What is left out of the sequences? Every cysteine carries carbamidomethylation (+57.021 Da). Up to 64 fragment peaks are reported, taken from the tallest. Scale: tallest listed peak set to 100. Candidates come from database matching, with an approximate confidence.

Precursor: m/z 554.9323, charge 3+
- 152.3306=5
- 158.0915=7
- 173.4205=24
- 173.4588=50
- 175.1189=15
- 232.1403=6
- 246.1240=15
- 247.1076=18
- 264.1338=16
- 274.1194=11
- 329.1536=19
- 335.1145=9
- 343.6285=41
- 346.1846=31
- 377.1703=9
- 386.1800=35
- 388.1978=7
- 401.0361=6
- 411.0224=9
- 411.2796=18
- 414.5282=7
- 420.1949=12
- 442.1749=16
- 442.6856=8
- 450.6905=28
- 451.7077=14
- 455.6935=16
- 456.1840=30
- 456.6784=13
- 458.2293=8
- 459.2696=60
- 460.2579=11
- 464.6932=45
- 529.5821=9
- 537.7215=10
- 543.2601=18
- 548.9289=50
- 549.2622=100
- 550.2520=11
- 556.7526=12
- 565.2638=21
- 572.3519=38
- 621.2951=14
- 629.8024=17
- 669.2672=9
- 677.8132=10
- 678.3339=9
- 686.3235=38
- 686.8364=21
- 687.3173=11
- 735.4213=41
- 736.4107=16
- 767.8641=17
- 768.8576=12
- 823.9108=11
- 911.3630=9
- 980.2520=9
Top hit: QYIENIEYLLNGR plus a calcium ion in place of two protons (+37.947 Da), site not determined - 0.90
Source protein: Metallo-beta-lactamase domain protein (HMPREF0397_1186, D5RDA1) | Observed mass: 1661.775 Da
Ion assignments: 158.0915 y1-NH3 | 175.1189 y1 | 232.1403 y2 | 264.1338 a2 | 274.1194 b2-H2O | 329.1536 y3-NH3 | 346.1846 y3 | 420.1949 y10^3 | 451.7077 y7^2 | 459.2696 y4 | 548.9289 parent-H2O^3 | 549.2622 parent-NH3^3 | 556.7526 y9-NH3^2 | 565.2638 y9^2 | 572.3519 y5 | 629.8024 y10^2 | 677.8132 y11-NH3^2 | 686.3235 y11^2 | 735.4213 y6 | 767.8641 y12^2 | 911.3630 b7-NH3

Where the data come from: Sampled organism(s): Fusobacterium nucleatum subsp. nucleatum ATCC 23726. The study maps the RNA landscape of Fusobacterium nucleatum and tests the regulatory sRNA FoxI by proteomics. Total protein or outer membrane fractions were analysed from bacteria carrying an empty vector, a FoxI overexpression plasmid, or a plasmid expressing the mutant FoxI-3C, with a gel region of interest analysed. Experimental condition: strain: ATCC 23726. Proteolysis: trypsin. The mass spectrometer used was Orbitrap Fusion, with HCD as the fragmentation method.